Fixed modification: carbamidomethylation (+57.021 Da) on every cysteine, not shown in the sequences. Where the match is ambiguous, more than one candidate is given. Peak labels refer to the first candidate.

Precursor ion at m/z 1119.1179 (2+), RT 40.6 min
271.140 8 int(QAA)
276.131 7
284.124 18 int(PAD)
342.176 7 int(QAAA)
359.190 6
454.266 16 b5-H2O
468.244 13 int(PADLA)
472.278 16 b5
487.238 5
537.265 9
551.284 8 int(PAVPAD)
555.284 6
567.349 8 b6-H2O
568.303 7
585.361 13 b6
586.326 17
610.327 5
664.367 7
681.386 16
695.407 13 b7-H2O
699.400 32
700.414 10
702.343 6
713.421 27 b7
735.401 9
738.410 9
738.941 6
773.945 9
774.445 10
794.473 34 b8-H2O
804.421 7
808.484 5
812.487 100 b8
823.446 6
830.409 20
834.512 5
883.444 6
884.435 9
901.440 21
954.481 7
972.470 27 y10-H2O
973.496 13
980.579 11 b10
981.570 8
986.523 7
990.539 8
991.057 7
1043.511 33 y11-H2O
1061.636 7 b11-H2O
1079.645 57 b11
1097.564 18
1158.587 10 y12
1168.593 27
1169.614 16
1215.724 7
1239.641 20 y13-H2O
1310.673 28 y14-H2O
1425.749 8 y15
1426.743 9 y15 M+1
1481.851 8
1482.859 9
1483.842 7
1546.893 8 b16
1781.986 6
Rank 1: IISGTIQVPAVPADLASFQAAAP (0.90)
Modified residues: none; Formula: C102H165N25O31; Bond coverage: 7 of 22; From protein: Lipoprotein, BMP family (MXAN_5711, Q1D0H4); Protein positions: 374-396

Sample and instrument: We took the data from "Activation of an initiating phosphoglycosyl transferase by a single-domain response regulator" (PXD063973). Sample organism: Myxococcus xanthus DK 1622. The sample: strain: DK1622 background; material: cells. The peptides come from proteins digested with trypsin. How were the spectra acquired? On Orbitrap Exploris 480, using HCD.